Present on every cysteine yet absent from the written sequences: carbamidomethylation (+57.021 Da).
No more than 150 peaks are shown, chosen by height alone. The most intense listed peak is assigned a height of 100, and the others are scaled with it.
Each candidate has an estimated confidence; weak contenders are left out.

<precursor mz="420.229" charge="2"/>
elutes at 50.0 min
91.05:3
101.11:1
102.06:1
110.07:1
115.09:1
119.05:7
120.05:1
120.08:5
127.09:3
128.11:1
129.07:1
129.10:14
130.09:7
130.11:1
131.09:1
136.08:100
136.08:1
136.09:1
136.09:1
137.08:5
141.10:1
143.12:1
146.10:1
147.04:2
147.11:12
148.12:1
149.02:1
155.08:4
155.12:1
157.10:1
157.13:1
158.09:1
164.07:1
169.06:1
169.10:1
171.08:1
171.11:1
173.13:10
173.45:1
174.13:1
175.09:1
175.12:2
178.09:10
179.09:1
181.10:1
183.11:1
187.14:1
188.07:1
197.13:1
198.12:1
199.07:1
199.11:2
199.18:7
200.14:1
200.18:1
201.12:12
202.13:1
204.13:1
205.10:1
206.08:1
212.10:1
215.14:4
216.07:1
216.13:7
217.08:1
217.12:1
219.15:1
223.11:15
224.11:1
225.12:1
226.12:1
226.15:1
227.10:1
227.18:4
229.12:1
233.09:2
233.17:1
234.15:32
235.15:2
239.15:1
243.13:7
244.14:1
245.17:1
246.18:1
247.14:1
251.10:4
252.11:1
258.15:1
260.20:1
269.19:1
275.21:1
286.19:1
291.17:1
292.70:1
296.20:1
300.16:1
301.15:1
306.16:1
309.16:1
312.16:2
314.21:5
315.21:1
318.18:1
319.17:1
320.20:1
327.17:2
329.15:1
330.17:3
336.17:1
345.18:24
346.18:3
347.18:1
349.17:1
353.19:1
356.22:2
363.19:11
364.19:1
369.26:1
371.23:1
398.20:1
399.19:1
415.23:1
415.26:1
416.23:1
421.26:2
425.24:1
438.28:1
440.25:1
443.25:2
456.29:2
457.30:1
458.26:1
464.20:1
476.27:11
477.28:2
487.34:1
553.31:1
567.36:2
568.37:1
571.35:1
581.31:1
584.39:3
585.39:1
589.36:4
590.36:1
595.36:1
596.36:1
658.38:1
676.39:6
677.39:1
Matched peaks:
101.11 Imm-K
102.06 Imm-E
129.10 y1-H2O
130.09 y1-NH3
130.11 y1-H2O isotope
131.09 y1-NH3 isotope
136.08 Imm-Y
147.11 y1
148.12 y1 isotope
173.13 int. SI-CO
174.13 int. SI-CO isotope
183.11 int. SI-H2O
199.07 int. ES-H2O
199.18 int. II-CO
200.18 int. II-CO isotope
201.12 int. SI
202.13 int. SI isotope
215.14 int. IE-CO
216.13 y2-H2O
217.08 int. ES
217.12 y2-NH3
223.11 a2
224.11 a2 isotope
225.12 int. IE-H2O
227.18 int. II
233.09 b2-H2O
234.15 y2
235.15 y2 isotope
243.13 int. IE
244.14 int. IE isotope
251.10 b2
252.11 b2 isotope
296.20 int. SII-H2O
312.16 int. IES-H2O
314.21 int. SII
315.21 int. SII isotope
330.17 int. IES
345.18 y3-H2O
346.18 y3-H2O isotope
347.18 y3-H2O 2nd isotope
356.22 int. IIE
363.19 y3
364.19 y3 isotope
443.25 int. SIIE
458.26 y4-H2O
476.27 y4
477.28 y4 isotope
571.35 y5-H2O
589.36 y5
590.36 y5 isotope
658.38 y6-H2O
676.39 y6
677.39 y6 isotope
Candidate sequences:
1. YSIIESK	99%
Mods: none
Calculated monoisotopic mass: 838.4436 Da
Cleavages seen: 6 of 6
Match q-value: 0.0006
Protein match: Tex-like protein N-terminal domain protein (HMPREF0397_1448, D5RE13)
Residues: 184-190
Organism: Fusobacterium nucleatum
Precursor neutral mass: 838.443 Da
Order not shown by the fragments: none

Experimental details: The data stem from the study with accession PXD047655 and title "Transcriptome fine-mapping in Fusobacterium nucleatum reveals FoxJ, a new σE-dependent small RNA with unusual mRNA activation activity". This one is from Fusobacterium nucleatum subsp. nucleatum ATCC 23726. Gel band excision with in-gel trypsin digestion, or reduction/alkylation, acetone precipitation, Lys-C/trypsin digestion of total protein; nanoLC-MS/MS on Orbitrap Fusion ETD with EASY-nLC 1000; MaxQuant label-free quantification. Sample conditions: strain: ATCC 23726; material: cells; genome: NZ_CP028109.1. The peptides result from digestion with trypsin. Measured on Orbitrap Fusion (HCD).